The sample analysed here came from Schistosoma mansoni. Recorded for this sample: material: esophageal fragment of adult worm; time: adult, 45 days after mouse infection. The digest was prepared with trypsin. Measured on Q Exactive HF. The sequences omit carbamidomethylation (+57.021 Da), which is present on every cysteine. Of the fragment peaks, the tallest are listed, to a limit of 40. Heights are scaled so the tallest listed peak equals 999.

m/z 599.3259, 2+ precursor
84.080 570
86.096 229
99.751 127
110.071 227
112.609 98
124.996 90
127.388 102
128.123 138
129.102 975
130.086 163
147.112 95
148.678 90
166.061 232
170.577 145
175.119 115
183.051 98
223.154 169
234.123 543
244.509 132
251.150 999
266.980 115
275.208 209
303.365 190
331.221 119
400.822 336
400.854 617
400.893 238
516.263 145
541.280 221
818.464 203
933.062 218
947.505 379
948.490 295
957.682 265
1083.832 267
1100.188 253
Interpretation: LHESVDEIKK
Est. probability: 0.90
PTMs: none; Chemical formula: C52H88N14O18; Monoisotopic mass: 1196.6401 Da; Precursor mass error: -2.4 ppm; Matched intensity: 45%; Cleavages seen: 4 of 9; Order not shown by the fragments: L1-H2, S4-I8
Annotated peaks:
84.080 570 imm(K-NH3)
86.096 229 imm(L/I)
99.751 127 unknown
110.071 227 imm(H)
112.609 98 unknown
124.996 90 unknown
127.388 102 unknown
128.123 138 unknown
129.102 975 y1-H2O
130.086 163 y1-NH3
147.112 95 y1
148.678 90 unknown
166.061 232 unknown
170.577 145 unknown
175.119 115 unknown
183.051 98 unknown
223.154 169 a2
234.123 543 unknown
244.509 132 unknown
251.150 999 b2
266.980 115 unknown
275.208 209 y2
303.365 190 unknown
331.221 119 unknown
400.822 336 unknown
400.854 617 unknown
400.893 238 unknown
516.263 145 unknown
541.280 221 unknown
818.464 203 y7
933.062 218 unknown
947.505 379 y8
948.490 295 unknown
957.682 265 unknown
1083.832 267 unknown
1100.188 253 unknown